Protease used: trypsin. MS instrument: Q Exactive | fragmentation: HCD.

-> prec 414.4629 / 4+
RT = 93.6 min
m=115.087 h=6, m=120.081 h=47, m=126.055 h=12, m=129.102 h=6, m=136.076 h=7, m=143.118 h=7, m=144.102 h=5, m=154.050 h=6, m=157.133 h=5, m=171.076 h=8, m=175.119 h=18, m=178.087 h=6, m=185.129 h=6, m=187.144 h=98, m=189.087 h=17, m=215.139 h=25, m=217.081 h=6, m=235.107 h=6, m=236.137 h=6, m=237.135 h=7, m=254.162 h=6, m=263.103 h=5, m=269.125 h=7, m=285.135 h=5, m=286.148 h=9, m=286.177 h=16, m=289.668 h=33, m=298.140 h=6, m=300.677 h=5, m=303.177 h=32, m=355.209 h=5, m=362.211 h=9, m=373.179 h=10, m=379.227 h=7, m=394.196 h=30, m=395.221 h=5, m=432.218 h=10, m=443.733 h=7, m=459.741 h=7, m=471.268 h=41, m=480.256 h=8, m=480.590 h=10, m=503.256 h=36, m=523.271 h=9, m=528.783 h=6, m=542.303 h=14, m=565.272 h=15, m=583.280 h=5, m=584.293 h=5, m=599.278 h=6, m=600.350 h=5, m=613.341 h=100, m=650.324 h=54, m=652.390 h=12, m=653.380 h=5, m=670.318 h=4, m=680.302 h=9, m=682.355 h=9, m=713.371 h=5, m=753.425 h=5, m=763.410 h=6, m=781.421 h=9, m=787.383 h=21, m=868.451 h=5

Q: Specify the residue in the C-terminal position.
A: Arginine (R).

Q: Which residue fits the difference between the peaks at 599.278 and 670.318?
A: The interval measures 71.040 and matches alanine (A), residue mass 71.037.

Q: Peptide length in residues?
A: A total of 14 residues.

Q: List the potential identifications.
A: TERPDAVVHFAEQR
Posterior probability: 0.99
Alternatives: none

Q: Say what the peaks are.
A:
- y1, 175.119
- y2, 303.177
- y3, 432.218
- y4, 503.256
- y5, 650.324
- y6, 787.383
- y6++, 394.196
- y7++, 443.733
- y9++, 528.783
- b5, 599.278
- b6, 670.318
- b8, 868.451
- y2-NH3, 286.148
- F immonium, 120.081

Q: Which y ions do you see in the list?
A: y1, y2, y3, y4, y5, y6, y7 and y9.

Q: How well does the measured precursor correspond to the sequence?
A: The computed m/z is 414.4629; the error is therefore +0.1 ppm.

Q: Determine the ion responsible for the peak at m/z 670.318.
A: The ion observed at m/z 670.318 is b6. It represents the first 6 residues (TERPDA), charge 1+.